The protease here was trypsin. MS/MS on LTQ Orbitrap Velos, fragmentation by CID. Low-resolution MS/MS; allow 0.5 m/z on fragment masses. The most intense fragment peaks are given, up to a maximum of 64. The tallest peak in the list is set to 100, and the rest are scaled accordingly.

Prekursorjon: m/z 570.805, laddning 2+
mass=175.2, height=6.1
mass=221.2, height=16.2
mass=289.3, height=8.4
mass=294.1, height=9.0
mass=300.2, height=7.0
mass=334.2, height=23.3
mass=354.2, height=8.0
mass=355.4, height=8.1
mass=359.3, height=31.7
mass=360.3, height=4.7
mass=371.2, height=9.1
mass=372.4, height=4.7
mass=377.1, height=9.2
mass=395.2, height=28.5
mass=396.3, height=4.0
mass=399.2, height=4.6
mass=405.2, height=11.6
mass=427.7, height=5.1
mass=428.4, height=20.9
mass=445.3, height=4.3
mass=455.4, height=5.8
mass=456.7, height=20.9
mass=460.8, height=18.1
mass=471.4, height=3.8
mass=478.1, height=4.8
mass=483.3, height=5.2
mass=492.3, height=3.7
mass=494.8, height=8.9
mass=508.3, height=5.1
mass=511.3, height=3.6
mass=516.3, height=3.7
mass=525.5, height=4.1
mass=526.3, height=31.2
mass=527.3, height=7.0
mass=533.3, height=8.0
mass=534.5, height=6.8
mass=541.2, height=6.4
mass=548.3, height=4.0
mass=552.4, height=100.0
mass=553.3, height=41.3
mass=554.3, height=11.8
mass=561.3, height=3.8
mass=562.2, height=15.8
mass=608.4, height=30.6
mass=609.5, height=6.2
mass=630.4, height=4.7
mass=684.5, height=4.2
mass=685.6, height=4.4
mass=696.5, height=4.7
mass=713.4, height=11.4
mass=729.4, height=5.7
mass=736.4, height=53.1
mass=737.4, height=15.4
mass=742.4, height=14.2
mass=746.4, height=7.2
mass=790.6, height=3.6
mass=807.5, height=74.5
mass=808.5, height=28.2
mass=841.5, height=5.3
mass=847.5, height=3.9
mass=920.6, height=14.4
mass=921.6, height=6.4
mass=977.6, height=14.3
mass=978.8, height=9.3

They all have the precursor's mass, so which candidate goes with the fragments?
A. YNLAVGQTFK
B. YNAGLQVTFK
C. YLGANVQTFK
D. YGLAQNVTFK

D, peptide YGLAQNVTFK.

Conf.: firm, 99%
Ion assignments:
221.2 → b2
294.1 → y2
334.2 → b3
395.2 → y3
396.3 → y3 isotope
405.2 → b4
460.8 → y8^2
516.3 → b5-NH3
533.3 → b5
608.4 → y5
609.5 → y5 isotope
630.4 → b6-NH3
729.4 → b7-NH3
736.4 → y6
737.4 → y6 isotope
746.4 → b7
807.5 → y7
808.5 → y7 isotope
847.5 → b8
920.6 → y8
921.6 → y8 isotope
977.6 → y9